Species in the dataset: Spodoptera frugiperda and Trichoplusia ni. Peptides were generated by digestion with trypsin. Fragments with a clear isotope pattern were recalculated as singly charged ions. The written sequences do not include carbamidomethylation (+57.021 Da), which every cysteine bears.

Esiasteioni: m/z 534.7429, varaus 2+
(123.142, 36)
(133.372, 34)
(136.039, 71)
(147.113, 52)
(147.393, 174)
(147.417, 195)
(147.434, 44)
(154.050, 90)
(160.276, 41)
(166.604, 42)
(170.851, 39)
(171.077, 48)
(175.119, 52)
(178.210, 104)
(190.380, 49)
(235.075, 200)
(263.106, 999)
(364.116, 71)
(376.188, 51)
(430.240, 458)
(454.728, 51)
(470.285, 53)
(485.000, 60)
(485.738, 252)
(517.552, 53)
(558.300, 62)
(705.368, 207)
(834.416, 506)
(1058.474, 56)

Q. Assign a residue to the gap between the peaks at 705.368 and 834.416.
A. The separation is 129.048, consistent with glutamate (E) at residue mass 129.043.

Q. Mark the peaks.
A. {"171.077": "b2-CH4SO", "175.119": "y1", "235.075": "b2", "364.116": "b3", "430.240": "y4", "558.300": "y5", "705.368": "y6", "834.416": "y7"}

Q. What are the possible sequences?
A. SM[Oxidation]EFQPTGR (confident, 99%)

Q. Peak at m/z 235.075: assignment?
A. For m/z 235.075, the assignment is b2: the first 2 residues (SM), charge 1+.

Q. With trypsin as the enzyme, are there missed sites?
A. No missed cleavages.

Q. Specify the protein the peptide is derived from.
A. Oxysterol-binding protein (LOC118277553, A0A9R0DGE4, Spodoptera frugiperda), residues 1933 to 1941 (shared; other genes: 2).